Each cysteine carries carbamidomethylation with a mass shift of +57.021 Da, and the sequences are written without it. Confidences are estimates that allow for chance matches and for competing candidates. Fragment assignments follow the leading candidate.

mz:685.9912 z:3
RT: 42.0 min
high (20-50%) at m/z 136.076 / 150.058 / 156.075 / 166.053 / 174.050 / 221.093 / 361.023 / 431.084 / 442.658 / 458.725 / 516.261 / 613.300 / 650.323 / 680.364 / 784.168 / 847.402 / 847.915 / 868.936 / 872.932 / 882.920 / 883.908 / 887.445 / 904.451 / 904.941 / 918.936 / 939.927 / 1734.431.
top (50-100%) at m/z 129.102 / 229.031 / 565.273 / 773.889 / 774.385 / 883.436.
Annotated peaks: b13++ isotope (774.385); b13++ (773.889); y1 (150.058); b15++ (882.920); b14++ (847.402); y2 (221.093); imm. Y (136.076)
Putative IDs:
1. KARLAEQAERYDDM[Oxidation]AAAM, probability 90%
Modified residues: oxidation on M14 | Molecular formula: C84H138N26O30S2 | Calculated monoisotopic mass: 2054.9514 Da | Share of listed intensity explained: 24% | Protein match: 14-3-3 protein gamma (YWHAG, P61981) | Precursor neutral mass: 2054.952 Da | Residues whose order the peaks leave open: K1-D13

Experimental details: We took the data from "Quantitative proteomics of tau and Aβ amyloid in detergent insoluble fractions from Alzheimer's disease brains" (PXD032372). Source organism: Homo sapiens. Sample conditions: material: frontal cortex; clinical group: Alzheimer's disease. Protease for the digest: Lys-N. The instrument in this experiment was Orbitrap Eclipse; ions were fragmented by HCD.